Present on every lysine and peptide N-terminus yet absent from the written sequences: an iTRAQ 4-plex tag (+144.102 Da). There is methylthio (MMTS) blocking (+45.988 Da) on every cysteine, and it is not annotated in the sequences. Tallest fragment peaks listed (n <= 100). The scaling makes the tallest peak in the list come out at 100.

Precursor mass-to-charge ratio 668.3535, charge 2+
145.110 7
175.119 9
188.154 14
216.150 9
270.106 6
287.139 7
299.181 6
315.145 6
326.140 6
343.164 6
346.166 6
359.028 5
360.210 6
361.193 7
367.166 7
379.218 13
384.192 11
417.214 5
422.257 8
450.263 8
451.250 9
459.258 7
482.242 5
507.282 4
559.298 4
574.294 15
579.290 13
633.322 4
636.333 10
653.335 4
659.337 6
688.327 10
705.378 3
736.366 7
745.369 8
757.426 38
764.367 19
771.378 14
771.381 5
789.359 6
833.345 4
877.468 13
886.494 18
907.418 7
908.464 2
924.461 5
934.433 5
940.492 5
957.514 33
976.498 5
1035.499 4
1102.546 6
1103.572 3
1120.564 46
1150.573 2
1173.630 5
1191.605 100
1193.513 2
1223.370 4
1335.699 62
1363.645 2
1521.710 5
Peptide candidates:
1) AYAEGQIVGQR [firm]
Mods: only the fixed ones
Elemental formula: C55[13C]3H94N17[15N]O18
Cleavages seen: 6 of 10
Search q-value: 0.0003
Organism: Acidithiobacillus ferrooxidans
Measured neutral mass: 1334.692 Da
Order not fixed by the main ion series: A3-E4, G5-Q6, V8-Q10
Fragment assignments:
* 145.110 = tag ion
* 175.119 = y1
* 188.154 = a1
* 216.150 = b1
* 361.193 = b2-H2O
* 379.218 = y7^2
* 422.257 = a3
* 579.290 = b4
* 757.426 = y7
* 764.367 = b6
* 877.468 = b7
* 940.492 = y9-NH3
* 957.514 = y9
* 1102.546 = y10-H2O
* 1120.564 = y10

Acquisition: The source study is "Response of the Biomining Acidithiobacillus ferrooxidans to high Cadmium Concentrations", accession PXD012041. Taxonomy: Acidithiobacillus ferrooxidans ATCC 53993. Experimental condition: strain: ATCC 53993; material: cells; itraq mix: control (114), adapted to 100 mM CdSO4 (115), 60 min shock in 75 mM CdSO4 (116). Digestion: trypsin. The instrument used was TripleTOF 5600.